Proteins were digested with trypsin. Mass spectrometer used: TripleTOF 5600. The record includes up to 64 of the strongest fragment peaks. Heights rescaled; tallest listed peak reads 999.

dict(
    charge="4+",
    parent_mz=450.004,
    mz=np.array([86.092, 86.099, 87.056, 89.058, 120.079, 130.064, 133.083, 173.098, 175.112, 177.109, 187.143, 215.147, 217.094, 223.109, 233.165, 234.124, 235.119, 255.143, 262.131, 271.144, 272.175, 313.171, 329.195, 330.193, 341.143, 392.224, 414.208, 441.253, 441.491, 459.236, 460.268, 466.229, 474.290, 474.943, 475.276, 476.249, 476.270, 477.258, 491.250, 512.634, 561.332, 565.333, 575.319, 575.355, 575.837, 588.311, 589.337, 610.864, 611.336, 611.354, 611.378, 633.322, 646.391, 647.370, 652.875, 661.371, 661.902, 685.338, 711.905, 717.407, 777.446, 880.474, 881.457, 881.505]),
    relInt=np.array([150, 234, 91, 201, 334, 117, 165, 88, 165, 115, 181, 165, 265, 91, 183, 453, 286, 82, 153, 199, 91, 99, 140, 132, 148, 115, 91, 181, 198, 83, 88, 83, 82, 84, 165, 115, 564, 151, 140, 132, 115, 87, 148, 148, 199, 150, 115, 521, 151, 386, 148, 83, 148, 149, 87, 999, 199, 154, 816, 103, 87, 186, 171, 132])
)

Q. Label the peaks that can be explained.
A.
272.175  y2 +PR
329.195  y3 +G
476.270  y4 +F
589.337  y5 +I
392.224  y7++ +HG
880.474  y8 +P
610.864  y11++ +AIR
711.905  y13++ +TT
474.943  y13+++
512.634  y14+++ +L
476.249  b4
661.371  b12++
441.253  b12+++
255.143  y2-NH3
459.236  y4-NH3
652.875  y12-NH3++
87.056  a1
234.124  a2
235.119  internal PH
86.099  imm L/I
120.079  imm F

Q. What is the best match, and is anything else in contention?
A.
1) NFLTTAIRPHGIFGPR (prob. 0.99)